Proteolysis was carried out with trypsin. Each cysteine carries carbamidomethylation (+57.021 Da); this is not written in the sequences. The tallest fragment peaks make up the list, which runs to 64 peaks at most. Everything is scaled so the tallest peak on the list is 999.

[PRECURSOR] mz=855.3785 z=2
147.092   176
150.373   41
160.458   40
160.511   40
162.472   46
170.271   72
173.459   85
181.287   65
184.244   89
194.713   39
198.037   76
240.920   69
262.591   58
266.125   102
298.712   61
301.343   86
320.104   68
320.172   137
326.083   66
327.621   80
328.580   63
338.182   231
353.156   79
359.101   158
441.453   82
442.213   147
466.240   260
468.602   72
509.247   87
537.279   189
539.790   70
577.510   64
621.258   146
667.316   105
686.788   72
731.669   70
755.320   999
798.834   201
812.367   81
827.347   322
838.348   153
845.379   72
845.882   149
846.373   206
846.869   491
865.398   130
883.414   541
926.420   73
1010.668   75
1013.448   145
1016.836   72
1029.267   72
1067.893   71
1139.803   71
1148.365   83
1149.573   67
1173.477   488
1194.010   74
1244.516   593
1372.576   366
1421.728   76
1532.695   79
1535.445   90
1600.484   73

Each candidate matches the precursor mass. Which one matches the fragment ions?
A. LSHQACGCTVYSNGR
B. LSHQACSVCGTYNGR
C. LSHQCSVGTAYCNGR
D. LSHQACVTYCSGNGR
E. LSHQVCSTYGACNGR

Option B. Totals of matched b and y ions: 10 for A, 16 for B, 8 for C, 10 for D and 8 for E.

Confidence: 99%
Assigned peaks: 755.320 -> y13++ | 1244.516 -> y11 | 883.414 -> b8 | 846.869 -> parent-NH3++ | 1173.477 -> y10 | 1372.576 -> y12 | 827.347 -> y7 | 466.240 -> b4 | 338.182 -> b3 | 846.373 -> parent-H2O++ | 798.834 -> y14++ | 537.279 -> b5 | 442.213 -> b8++ | 1013.448 -> y9 | 320.172 -> b3-H2O | 865.398 -> b8-H2O | 667.316 -> y6 | 266.125 -> internal-HQ | 509.247 -> y4 | 353.156 -> internal-SHQ | 926.420 -> y8 | 686.788 -> y12++